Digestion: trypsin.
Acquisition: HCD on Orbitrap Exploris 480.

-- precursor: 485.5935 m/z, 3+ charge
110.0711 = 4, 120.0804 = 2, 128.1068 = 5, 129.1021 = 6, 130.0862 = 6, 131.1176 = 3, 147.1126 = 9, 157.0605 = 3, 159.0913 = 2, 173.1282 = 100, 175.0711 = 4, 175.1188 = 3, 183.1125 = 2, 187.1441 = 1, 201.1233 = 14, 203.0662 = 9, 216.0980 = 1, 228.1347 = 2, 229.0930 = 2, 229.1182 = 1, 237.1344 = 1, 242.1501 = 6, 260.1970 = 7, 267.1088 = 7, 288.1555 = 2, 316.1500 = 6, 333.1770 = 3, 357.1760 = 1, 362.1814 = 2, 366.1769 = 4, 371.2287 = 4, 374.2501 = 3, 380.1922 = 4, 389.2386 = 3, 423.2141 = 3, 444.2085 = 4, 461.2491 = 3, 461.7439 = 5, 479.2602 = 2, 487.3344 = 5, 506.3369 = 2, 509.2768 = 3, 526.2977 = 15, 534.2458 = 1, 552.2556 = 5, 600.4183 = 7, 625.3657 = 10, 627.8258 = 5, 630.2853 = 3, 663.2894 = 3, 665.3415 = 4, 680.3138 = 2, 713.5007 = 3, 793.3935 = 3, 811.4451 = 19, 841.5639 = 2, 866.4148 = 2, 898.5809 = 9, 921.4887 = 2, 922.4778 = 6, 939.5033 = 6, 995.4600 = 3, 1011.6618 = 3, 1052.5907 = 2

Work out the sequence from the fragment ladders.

The precursor is at m/z 485.5935, its charge is 3+, and its neutral mass is 1453.759 Da.

y series, read from the C-terminus, starting from water plus a proton (19.018):
y1 147.1126: +128.0948 = K
y2 260.1970: +113.0844 = L/I
y3 389.2386: +129.0416 = E
y4 526.2977: +137.0591 = H
y5 625.3657: +99.0680 = V
y6 811.4451: +186.0794 = W
y7 939.5033: +128.0582 = Q
y8 1052.5907: +113.0874 = L/I
From the end of the y ladder to the whole peptide (MH+): 402.18 = a gap, not read here

b series, read from the N-terminus, starting from a proton (1.007):
b2 201.1233: +200.1160 = a gap, perhaps L/I + S, or T + V
b3 288.1555: +87.0322 = S

Between the cleavages of b 288.1555 and y 1052.5907, by the precursor mass: 115.03 = D

From these steps alone: [200.1160 Da]SDLQWVHELK. L is written for L/I.

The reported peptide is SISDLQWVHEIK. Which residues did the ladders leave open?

Gap 200.1160 -> SI (200.116)
Whole peptide: calculated 1453.757 Da, measured 1453.759.

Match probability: 99%
Interpreted peaks:
m/z 147.1126: y1
m/z 260.1970: y2
m/z 389.2386: y3
m/z 526.2977: y4
m/z 625.3657: y5
m/z 811.4451: y6
m/z 939.5033: y7
m/z 1052.5907: y8
m/z 627.8258: y10++
m/z 201.1233: b2
m/z 288.1555: b3
m/z 129.1021: y1-H2O
m/z 130.0862: y1-NH3
m/z 371.2287: y3-H2O
m/z 921.4887: y7-H2O
m/z 922.4778: y7-NH3
m/z 461.2491: y7-H2O++
m/z 461.7439: y7-NH3++
m/z 183.1125: b2-H2O
m/z 173.1282: a2
m/z 175.0711: int SD-CO
m/z 203.0662: int SD
m/z 229.1182: int DL
m/z 237.1344: int VH
m/z 242.1501: int LQ
m/z 267.1088: int HE
m/z 316.1500: int ISD
m/z 357.1760: int DLQ
m/z 362.1814: int HEI-H2O
m/z 366.1769: int VHE
m/z 380.1922: int HEI
m/z 423.2141: int WVH
m/z 444.2085: int SDLQ
m/z 479.2602: int VHEI
m/z 552.2556: int WVHE
m/z 110.0711: immonium H
m/z 159.0913: immonium W
Probably co-isolated: INNTLGQILLAKR [z=3] - y1 175.1188, b2 228.1347, y3 374.2501, y4 487.3344, y5 600.4183, y6 713.5007, y7 841.5639, y8 898.5809, y9 1011.6618